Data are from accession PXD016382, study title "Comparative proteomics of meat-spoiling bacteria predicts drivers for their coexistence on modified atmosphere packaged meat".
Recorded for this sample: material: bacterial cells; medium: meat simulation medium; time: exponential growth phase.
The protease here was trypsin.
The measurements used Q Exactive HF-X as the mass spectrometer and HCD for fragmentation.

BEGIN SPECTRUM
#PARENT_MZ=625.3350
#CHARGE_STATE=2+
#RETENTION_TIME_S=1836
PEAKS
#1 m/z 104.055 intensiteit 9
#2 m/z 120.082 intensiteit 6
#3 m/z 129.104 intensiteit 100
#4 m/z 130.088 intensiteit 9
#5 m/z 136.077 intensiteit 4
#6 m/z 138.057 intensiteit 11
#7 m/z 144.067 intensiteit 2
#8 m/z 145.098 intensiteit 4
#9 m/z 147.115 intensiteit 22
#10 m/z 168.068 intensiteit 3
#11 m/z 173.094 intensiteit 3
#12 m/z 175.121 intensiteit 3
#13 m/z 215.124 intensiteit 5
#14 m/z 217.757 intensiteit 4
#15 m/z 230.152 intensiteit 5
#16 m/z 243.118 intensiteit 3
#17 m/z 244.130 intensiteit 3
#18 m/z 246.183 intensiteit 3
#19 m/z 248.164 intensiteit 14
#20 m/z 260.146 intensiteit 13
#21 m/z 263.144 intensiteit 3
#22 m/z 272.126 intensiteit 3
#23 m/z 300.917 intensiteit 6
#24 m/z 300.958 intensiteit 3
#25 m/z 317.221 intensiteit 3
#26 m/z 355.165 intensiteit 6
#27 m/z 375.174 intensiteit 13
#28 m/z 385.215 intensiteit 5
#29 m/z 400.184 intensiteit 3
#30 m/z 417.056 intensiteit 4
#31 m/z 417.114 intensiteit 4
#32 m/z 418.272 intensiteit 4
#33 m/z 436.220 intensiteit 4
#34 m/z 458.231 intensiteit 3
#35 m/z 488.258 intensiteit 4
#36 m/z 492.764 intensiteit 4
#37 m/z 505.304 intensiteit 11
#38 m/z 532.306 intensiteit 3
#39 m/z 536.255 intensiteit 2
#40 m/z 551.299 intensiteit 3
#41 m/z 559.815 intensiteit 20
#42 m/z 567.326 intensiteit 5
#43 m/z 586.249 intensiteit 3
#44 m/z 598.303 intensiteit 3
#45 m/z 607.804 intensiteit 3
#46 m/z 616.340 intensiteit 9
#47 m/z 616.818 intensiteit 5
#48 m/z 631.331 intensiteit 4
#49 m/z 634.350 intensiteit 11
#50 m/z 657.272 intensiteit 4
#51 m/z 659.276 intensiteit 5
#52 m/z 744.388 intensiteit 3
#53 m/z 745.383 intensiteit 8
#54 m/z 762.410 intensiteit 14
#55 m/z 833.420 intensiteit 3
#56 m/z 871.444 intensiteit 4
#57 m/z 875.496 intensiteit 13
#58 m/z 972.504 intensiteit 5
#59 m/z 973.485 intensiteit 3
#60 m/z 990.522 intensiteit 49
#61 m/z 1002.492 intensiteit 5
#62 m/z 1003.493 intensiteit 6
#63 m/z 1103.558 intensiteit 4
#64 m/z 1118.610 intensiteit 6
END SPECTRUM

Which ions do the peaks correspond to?
129.104 [y1-H2O], 990.522 [y9], 147.115 [y1], 559.815 [y10^2], 248.164 [y2], 762.410 [y7], 875.496 [y8], 375.174 [b3], 260.146 [b2], 634.350 [y6], 505.304 [y5], 130.088 [y1-NH3], 616.340 [y6-H2O], 104.055 [M immonium], 745.383 [y7-NH3], 1118.610 [y10], 616.818 [precursor-NH3^2], 972.504 [y9-H2O], 230.152 [y2-H2O], 488.258 [b4], 418.272 [y4], 1103.558 [b10], 244.130 [internal-KD], 243.118 [b2-NH3], 458.231 [internal-LQES], 551.299 [y10-NH3^2], 598.303 [b5-H2O]

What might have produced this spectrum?
MKDLQESGITK
Probability correct: 99%